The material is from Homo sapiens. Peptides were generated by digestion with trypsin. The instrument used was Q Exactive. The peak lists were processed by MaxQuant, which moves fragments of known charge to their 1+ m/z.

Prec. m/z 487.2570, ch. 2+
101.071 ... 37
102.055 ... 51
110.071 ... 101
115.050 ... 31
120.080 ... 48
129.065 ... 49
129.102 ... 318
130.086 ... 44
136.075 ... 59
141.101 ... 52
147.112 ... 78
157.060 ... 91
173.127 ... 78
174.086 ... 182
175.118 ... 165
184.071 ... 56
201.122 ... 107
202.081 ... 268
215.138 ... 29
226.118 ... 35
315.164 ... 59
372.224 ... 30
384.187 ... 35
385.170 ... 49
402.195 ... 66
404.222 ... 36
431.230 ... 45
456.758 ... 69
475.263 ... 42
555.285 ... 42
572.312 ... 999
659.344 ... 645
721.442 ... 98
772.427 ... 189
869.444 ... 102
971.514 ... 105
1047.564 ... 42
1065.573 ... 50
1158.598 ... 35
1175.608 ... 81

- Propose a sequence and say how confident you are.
  1. NSLSPATQR	0.99

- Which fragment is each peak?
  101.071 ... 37 Imm-Q
102.055 ... 51 ?
110.071 ... 101 ?
115.050 ... 31 ?
120.080 ... 48 ?
129.065 ... 49 ?
129.102 ... 318 ?
130.086 ... 44 ?
136.075 ... 59 ?
141.101 ... 52 ?
147.112 ... 78 ?
157.060 ... 91 ?
173.127 ... 78 int(SL-CO)
174.086 ... 182 a2
175.118 ... 165 y1
184.071 ... 56 b2-H2O
201.122 ... 107 int(SL)
202.081 ... 268 b2
215.138 ... 29 ?
226.118 ... 35 ?
315.164 ... 59 b3
372.224 ... 30 ?
384.187 ... 35 b4-H2O
385.170 ... 49 b4-NH3
402.195 ... 66 b4
404.222 ... 36 y3
431.230 ... 45 ?
456.758 ... 69 ?
475.263 ... 42 y4
555.285 ... 42 y5-NH3
572.312 ... 999 y5
659.344 ... 645 y6
721.442 ... 98 ?
772.427 ... 189 y7
869.444 ... 102 ?
971.514 ... 105 ?
1047.564 ... 42 ?
1065.573 ... 50 ?
1158.598 ... 35 ?
1175.608 ... 81 ?

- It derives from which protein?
  Leiomodin-1 (LMOD1, P29536), residues 552 to 560.

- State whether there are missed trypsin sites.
  Zero missed sites.

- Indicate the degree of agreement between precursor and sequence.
  Against the calculated m/z of 487.2567, the error is +0.6 ppm.